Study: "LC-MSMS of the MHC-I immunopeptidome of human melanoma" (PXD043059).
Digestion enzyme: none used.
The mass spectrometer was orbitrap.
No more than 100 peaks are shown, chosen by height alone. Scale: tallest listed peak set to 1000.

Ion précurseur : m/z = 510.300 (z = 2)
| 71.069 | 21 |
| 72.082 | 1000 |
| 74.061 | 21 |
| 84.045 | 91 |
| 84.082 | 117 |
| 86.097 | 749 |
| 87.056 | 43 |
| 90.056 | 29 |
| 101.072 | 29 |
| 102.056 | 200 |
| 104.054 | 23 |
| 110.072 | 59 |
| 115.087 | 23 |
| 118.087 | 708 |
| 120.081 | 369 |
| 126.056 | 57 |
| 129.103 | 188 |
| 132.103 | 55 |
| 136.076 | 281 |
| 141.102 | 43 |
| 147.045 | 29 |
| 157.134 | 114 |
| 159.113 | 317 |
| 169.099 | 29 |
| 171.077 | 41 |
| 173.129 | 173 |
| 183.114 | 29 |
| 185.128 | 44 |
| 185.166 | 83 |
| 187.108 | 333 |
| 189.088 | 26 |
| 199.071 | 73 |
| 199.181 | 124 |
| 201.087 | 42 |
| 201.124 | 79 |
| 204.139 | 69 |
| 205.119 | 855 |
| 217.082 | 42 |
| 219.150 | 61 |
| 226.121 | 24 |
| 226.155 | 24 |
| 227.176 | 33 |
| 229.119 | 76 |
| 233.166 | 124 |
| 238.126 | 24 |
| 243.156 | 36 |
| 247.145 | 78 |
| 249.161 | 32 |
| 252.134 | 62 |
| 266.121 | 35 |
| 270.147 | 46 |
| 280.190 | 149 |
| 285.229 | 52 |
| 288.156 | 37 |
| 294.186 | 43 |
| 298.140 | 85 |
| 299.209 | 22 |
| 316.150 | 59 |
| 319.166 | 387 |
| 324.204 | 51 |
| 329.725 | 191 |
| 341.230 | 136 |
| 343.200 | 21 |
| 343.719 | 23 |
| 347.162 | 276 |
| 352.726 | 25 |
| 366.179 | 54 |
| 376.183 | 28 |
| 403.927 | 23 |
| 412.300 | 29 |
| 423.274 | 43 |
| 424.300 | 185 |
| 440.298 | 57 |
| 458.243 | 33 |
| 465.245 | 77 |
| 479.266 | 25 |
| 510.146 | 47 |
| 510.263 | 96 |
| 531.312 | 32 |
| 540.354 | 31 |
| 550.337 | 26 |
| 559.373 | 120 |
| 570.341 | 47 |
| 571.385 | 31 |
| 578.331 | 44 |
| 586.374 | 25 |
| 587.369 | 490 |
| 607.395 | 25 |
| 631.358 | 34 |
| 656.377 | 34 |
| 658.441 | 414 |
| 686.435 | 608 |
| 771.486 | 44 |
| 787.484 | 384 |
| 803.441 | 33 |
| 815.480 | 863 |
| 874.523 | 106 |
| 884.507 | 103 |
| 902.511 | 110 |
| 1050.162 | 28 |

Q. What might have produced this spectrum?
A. ALRVFVESV
Assignment confidence: 99%
Other candidates: n/a

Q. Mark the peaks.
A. 72.082 Imm-V; 815.480 b_7; 205.119 y_2; 86.097 Imm-L/I; 118.087 y_1; 686.435 b_6; 587.369 b_5; 658.441 a_6; 787.484 a_7; 120.081 Imm-F; 187.108 y_2-H2O; 102.056 Imm-E; 341.230 b_3; 559.373 a_5; 157.134 a_2; 902.511 b_8; 884.507 b_8-H2O; 84.045 Imm-E-H2O; 201.124 VE-CO internal; 247.145 VF internal; 229.119 VE internal; 199.071 ES-H2O internal; 219.150 VF-CO internal; 316.150 y_3-H2O; 440.298 b_4; 324.204 b_3-NH3; 570.341 b_5-NH3; 185.128 b_2; 423.274 b_4-NH3; 294.186 b_5^2; 217.082 ES internal; 189.088 ES-CO internal; 343.719 b_6^2

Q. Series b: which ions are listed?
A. b2, b3, b4, b5, b6, b7 and b8.